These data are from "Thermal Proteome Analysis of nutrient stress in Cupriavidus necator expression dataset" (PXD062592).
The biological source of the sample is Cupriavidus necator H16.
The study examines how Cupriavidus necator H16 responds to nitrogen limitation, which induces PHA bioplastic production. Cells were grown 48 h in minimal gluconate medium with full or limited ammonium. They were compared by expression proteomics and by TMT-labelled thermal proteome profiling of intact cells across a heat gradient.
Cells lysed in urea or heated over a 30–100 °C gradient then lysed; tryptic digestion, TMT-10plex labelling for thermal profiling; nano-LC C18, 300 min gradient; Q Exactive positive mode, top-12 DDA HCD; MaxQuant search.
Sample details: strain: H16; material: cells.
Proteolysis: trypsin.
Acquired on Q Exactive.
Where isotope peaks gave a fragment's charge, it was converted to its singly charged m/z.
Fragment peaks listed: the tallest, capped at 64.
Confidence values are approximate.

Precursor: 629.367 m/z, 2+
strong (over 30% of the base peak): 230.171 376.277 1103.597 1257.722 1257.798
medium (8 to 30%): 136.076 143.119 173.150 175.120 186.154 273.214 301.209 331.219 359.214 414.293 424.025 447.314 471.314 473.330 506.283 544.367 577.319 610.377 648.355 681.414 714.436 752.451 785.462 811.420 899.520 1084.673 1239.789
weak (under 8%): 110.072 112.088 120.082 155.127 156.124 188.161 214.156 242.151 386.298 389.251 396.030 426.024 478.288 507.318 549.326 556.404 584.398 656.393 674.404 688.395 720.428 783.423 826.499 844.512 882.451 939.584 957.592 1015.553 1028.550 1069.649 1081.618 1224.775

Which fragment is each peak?
230.171 intact tag, 1257.722 precursor, 376.277 y(1), 359.214 b(1), 648.355 b(4), 447.314 y(2), 577.319 b(3), 506.283 b(2), 331.219 a(1), 610.377 y(3), 681.414 y(4), 811.420 b(5), 899.520 y(6), 752.451 y(5), 136.076 Imm-Y, 120.082 Imm-F, 478.288 a(2), 882.451 b(6), 549.326 a(3), 783.423 a(5)

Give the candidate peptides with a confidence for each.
{"(tmt)-EFAAYAK(tmt)": "very strong"}

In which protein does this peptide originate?
Probable extra-cytoplasmic solute receptor (H16_A3350, Q0K6F2), residues 149 to 155.

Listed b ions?
b1, b2, b3, b4, b5 and b6.